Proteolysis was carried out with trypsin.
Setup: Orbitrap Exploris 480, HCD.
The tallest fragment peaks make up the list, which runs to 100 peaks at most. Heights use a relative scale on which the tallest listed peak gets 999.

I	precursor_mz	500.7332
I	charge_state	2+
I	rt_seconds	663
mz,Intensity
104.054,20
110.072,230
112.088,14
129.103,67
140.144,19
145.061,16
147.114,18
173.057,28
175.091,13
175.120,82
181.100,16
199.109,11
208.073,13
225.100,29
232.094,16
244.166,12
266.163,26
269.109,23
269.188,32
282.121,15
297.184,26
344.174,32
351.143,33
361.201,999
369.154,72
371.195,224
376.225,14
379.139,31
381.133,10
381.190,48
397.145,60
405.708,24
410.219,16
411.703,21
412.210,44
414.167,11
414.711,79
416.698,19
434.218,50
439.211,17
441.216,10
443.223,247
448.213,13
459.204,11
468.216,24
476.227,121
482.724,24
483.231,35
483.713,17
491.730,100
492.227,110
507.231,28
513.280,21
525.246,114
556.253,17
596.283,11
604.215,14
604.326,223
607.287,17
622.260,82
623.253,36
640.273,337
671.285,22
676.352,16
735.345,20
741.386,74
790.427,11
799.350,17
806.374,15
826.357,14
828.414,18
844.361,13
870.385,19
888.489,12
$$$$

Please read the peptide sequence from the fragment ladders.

Precursor neutral mass is 999.452 Da (m/z 500.7332, charge state 2+).

y series from the C-terminal end, starting value H2O + H+ (19.018):
y1 175.120: +156.102 = R
y2 361.201: +186.081 = W
y3 476.227: +115.026 = D
y4 604.326: +128.099 = K
y5 741.386: +137.060 = H
y6 828.414: +87.028 = S
Mass difference, last y ion to MH+: 172.05 = a gap consistent with D + G

From a start of one proton (1.007), the b ions read from the N-terminal end:
b2 173.057: +172.050 = a gap consistent with D + G
b4 397.145: +224.088 = a gap consistent with H + S
b5 525.246: +128.101 = K
b6 640.273: +115.027 = D
b7 826.357: +186.084 = W
Spacing between the final b ion and MH+ minus water: 156.09 = R

That gives <gap 172.050>SHKDWR; these steps do not settle the rest.

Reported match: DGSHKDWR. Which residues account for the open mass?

Gap 172.050 -> DG (172.048)
Its calculated mass is 999.452 Da, and the precursor gives 999.452.

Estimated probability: 90%
Assigned peaks: Imm-H (110.072) | Imm-R-17 (112.088) | a2 (145.061) | b2 (173.057) | y1 (175.120) | internal SH (225.100) | a3 (232.094) | internal HK (266.163) | internal GSH (282.121) | y2-17 (344.174) | y2 (361.201) | a4 (369.154) | y5^2 (371.195) | b4-18 (379.139) | internal HKD (381.190) | b4 (397.145) | y6-18^2 (405.708) | internal GSHK (410.219) | y6^2 (414.711) | y7-18^2 (434.218) | y7^2 (443.223) | y3-17 (459.204) | y3 (476.227) | p-18^2 (491.730) | p-17^2 (492.227) | b5-18 (507.231) | b5 (525.246) | y4 (604.326) | b6-18 (622.260) | b6-17 (623.253) | b6 (640.273) | y5 (741.386) | b7 (826.357) | y6 (828.414)